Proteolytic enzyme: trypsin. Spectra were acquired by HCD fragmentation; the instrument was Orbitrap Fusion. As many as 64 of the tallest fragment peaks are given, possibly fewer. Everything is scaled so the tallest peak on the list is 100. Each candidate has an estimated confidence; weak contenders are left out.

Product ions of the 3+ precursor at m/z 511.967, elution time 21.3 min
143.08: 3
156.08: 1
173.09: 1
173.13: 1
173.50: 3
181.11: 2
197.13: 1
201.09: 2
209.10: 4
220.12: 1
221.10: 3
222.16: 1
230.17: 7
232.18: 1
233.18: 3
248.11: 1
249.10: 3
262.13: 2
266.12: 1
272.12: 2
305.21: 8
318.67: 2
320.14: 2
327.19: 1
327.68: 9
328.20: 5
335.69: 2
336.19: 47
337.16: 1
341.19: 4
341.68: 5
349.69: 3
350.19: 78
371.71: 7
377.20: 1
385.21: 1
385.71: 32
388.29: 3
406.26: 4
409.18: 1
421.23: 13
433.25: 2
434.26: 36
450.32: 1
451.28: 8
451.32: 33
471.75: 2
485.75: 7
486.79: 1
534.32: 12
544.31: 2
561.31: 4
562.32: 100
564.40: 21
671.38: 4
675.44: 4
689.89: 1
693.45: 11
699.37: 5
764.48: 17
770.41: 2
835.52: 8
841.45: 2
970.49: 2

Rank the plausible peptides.
(+304.21)-EQHAAELK(+304.21) (almost certain)

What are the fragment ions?
- int. AA, 143.08
- int. AE-28, 173.09
- int. HA-28, 181.11
- int. AE, 201.09
- int. HA, 209.10
- int. QH, 266.12
- int. AAE, 272.12
- intact tag, 305.21
- int. QHA, 337.16
- b3-18(2+), 341.19
- b3-17(2+), 341.68
- b3(2+), 350.19
- b4-17(2+), 377.20
- int. AAEL, 385.21
- b4(2+), 385.71
- a1, 406.26
- int. HAAE, 409.18
- b5(2+), 421.23
- b1, 434.26
- y1, 451.32
- b6(2+), 485.75
- y6(2+), 486.79
- a2, 534.32
- b2-18, 544.31
- b2, 562.32
- y2, 564.40
- a3, 671.38
- y3-18, 675.44
- y3, 693.45
- b3, 699.37
- y4, 764.48
- b4, 770.41
- y5, 835.52
- b5, 841.45
- b6, 970.49

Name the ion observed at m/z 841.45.
The ion b5 accounts for m/z 841.45: the first 5 residues (EQHAA), charge 1+.

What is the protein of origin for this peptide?
GRIP1-associated protein 1 (Gripap1, Q9JHZ4), residues 548 to 555.

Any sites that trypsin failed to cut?
There are none.